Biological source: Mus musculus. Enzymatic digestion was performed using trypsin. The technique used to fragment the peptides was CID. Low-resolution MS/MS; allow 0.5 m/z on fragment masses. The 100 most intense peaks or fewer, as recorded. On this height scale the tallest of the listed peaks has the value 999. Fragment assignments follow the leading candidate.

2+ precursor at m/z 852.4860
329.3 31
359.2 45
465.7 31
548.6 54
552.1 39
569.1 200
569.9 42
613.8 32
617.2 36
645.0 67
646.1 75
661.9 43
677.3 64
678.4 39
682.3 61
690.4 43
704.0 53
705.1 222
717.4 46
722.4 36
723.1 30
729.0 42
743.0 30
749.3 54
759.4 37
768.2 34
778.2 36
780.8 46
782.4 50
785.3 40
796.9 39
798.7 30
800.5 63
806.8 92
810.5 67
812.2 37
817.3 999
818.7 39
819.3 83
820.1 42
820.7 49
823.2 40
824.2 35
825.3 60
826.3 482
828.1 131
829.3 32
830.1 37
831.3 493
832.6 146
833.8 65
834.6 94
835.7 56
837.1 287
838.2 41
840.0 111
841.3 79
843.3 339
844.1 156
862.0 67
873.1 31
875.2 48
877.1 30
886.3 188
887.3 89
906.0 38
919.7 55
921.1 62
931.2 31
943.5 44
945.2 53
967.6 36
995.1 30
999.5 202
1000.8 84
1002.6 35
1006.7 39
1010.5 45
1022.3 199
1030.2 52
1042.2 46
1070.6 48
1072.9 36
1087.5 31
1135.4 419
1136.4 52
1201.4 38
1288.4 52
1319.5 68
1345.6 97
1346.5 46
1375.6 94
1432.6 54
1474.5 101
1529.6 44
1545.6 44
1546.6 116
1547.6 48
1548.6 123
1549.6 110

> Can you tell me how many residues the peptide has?
Its length is 14 residues.

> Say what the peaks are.
329.3: b1 | 617.2: b4 | 759.4: y7 | 817.3: b6 | 843.3: p-H2O++ | 1070.6: y10-NH3 | 1375.6: y13 | 1432.6: b12 | 1529.6: b13

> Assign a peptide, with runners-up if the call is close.
- (tmt)-VSSNSIQIGGLFPR (confidence 99%)

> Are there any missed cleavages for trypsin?
Missed sites: 0.

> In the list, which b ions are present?
b1, b4, b6, b12 and b13.